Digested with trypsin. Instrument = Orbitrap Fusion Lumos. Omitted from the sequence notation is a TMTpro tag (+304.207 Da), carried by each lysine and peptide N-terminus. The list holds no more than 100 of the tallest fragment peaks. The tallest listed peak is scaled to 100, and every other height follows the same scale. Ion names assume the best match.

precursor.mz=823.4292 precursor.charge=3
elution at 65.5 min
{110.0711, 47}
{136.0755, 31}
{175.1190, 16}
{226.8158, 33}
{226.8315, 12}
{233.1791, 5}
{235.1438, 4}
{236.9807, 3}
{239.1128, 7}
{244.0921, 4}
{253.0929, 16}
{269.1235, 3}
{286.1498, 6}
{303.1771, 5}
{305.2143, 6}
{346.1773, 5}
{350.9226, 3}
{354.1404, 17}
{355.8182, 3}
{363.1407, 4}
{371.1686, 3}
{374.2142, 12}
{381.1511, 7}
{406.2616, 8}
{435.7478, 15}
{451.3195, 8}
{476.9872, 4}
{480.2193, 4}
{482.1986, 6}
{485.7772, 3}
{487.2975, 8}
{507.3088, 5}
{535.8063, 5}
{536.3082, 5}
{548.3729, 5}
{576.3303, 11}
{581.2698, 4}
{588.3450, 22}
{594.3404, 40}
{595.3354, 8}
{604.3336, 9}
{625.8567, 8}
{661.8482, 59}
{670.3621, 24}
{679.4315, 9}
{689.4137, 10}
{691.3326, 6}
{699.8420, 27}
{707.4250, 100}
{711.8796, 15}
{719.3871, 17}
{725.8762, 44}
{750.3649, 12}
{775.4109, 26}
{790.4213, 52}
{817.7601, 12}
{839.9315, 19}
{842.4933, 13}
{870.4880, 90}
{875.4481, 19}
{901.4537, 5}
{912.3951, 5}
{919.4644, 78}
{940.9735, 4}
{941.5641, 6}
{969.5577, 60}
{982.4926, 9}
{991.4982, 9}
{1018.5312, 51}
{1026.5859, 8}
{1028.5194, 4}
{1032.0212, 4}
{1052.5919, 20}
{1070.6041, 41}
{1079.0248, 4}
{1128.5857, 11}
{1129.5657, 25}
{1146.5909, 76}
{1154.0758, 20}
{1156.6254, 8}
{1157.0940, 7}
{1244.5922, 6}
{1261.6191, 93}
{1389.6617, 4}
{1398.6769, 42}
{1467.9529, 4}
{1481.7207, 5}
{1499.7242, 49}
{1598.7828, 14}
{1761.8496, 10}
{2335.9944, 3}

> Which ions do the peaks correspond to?
  175.1190 y1
  303.1771 y2
  374.2142 y3
  487.2975 y4
  588.3450 y5
  719.3871 y6
  790.4213 y7
  919.4644 y8
  1018.5312 y9
  1146.5909 y10
  1261.6191 y11
  1398.6769 y12
  699.8420 y12^2
  1499.7242 y13
  750.3649 y13^2
  1598.7828 y14
  1761.8496 y15
  1032.0212 y18^2
  406.2616 b1
  507.3088 b2
  594.3404 b3
  707.4250 b4
  870.4880 b5
  969.5577 b6
  1070.6041 b7
  604.3336 b8^2
  661.8482 b9^2
  725.8762 b10^2
  775.4109 b11^2
  839.9315 b12^2
  875.4481 b13^2
  940.9735 b14^2
  991.4982 b15^2
  286.1498 y2-NH3
  901.4537 y8-H2O
  1128.5857 y10-H2O
  1129.5657 y10-NH3
  1244.5922 y11-NH3
  691.3326 y12-NH3^2
  1481.7207 y13-H2O
  576.3303 b3-H2O
  689.4137 b4-H2O
  1052.5919 b7-H2O
  595.3354 b8-H2O^2
  982.4926 b15-H2O^2
  679.4315 a4
  842.4933 a5
  941.5641 a6
  817.7601 precursor-NH3^3
  239.1128 TH internal
  244.0921 DQ internal
  253.0929 HD internal
  346.1773 MTL internal
  354.1404 THD internal
  381.1511 HDQ internal
  480.2193 HDQV internal
  482.1986 THDQ internal
  110.0711 imm H
  136.0755 imm Y
  305.2143 whole tag

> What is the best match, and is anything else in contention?
  TTSLYVTHDQVEAMTLAQR (99%)

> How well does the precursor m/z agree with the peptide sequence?
Since the calculated m/z is 823.4307, the error works out to -1.8 ppm.